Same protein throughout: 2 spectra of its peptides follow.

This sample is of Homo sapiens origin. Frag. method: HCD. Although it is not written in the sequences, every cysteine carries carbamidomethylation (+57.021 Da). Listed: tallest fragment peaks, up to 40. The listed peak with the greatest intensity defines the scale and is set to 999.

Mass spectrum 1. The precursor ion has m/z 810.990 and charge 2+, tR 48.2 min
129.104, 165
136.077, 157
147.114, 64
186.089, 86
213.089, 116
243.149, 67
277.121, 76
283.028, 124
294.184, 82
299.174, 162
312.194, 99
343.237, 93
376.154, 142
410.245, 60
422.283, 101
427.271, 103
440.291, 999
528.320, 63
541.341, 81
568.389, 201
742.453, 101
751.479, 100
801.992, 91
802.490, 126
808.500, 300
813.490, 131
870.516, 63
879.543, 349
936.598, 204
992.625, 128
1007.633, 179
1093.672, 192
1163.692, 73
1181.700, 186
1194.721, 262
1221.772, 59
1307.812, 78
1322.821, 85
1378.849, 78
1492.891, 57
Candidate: KNALTTLAGPLTPPVK
How sure: 99%
Peak assignments: {"129.104": "y1-H2O", "147.114": "y1", "186.089": "NA internal", "243.149": "b2", "294.184": "PPV internal", "299.174": "NAL internal", "312.194": "PLT internal", "343.237": "y3", "410.245": "b4-NH3", "422.283": "y4-H2O", "427.271": "b4", "440.291": "y4", "528.320": "b5", "541.341": "y5", "742.453": "b7", "751.479": "y7", "801.992": "precursor-H2O++", "802.490": "precursor-NH3++", "808.500": "y8", "813.490": "b8", "870.516": "b9", "879.543": "y9", "992.625": "y10", "1093.672": "y11", "1163.692": "b12-H2O", "1181.700": "b12", "1194.721": "y12", "1307.812": "y13", "1378.849": "y14", "1492.891": "y15"}

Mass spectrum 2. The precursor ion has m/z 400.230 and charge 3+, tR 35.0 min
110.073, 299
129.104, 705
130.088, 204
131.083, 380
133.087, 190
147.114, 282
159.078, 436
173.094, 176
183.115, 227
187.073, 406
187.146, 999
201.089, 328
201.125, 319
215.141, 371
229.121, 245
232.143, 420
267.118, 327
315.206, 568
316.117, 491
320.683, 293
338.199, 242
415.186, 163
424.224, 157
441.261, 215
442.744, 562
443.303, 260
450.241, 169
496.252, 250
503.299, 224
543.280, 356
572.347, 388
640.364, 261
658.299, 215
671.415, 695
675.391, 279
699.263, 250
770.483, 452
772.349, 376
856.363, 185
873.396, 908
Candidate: LDAEVVEKPAK
How sure: 99%
Peak assignments: {"129.104": "y1-H2O", "130.088": "y1-NH3", "147.114": "y1", "201.125": "a2", "229.121": "b2", "315.206": "y3", "316.117": "DAE internal", "415.186": "DAEV internal", "441.261": "y8-H2O++", "442.744": "b8++", "443.303": "y4", "572.347": "y5", "671.415": "y6", "770.483": "y7"}

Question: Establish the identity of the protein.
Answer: Negative elongation factor A (NELFA, Q9H3P2).

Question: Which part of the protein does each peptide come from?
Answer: KNALTTLAGPLTPPVK (146-161), LDAEVVEKPAK (278-288).

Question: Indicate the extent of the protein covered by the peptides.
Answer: Coverage: 27 of 528 residues, 5%.